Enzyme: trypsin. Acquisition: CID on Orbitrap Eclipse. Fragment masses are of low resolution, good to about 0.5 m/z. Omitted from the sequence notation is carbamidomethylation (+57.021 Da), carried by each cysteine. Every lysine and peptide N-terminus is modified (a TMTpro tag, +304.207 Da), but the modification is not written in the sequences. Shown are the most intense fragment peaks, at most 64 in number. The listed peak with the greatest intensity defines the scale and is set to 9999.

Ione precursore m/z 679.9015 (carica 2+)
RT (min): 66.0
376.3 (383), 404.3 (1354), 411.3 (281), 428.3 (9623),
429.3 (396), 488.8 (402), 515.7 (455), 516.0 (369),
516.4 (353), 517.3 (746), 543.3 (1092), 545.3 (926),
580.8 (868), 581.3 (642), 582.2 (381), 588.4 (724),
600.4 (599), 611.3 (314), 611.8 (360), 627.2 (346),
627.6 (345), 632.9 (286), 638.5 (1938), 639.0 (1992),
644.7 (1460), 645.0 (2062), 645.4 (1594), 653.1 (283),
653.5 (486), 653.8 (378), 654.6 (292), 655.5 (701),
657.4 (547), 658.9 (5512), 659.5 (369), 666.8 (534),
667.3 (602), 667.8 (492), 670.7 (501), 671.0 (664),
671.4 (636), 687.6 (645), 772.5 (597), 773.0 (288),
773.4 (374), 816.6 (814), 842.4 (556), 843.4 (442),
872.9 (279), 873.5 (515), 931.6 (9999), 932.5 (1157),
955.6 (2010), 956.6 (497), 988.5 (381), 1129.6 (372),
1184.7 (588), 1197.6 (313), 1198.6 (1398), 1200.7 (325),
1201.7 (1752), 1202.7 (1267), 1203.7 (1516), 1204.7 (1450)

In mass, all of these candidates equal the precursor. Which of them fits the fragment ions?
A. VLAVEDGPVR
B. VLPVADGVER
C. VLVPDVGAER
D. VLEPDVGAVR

Choice A (VLAVEDGPVR).

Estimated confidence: 99%
Peak annotations: b6 931.6 | y4 428.3 | y9 955.6 | b1 404.3 | b6 isotope 932.5 | y5 543.3 | b5 816.6 | b2 517.3 | b3 588.4 | precursor-H2O++ 671.0 | b4 687.6 | b9 1184.7 | y8 842.4 | y9 isotope 956.6 | y4 isotope 429.3 | a1 376.3 | a4 659.5 | y4-NH3 411.3